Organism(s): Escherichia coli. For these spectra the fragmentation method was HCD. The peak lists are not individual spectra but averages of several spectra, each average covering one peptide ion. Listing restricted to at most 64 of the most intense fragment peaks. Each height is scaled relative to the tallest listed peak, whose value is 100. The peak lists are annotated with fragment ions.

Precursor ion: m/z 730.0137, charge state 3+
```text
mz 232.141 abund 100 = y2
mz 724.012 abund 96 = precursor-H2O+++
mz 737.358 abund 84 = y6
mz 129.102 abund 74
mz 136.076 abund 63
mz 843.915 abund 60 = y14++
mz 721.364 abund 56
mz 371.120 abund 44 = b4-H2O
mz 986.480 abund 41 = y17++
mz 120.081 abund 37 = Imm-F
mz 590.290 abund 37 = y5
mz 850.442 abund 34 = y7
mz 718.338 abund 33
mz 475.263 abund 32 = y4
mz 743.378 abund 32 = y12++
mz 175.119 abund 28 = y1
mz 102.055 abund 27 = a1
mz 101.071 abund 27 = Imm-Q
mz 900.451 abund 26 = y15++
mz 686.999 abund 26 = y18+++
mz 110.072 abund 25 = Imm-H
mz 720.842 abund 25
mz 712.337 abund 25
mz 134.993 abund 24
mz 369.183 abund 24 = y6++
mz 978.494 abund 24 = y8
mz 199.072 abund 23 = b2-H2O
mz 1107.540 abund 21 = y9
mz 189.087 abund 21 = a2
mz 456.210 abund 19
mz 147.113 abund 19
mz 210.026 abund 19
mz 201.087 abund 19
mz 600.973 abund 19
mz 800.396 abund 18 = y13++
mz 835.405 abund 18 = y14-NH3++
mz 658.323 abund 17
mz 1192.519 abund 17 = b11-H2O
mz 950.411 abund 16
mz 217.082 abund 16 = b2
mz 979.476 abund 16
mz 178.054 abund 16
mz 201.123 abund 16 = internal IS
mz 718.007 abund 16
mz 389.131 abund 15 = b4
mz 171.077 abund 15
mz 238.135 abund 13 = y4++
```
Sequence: ESGDISNHQIEQIFDKDGR
Estimated probability: 0.99
Other possibilities: none
Modified residues: none | Monoisotopic mass: 2187.0192 Da | Explained intensity: 67% | Cleavages seen: 14 of 18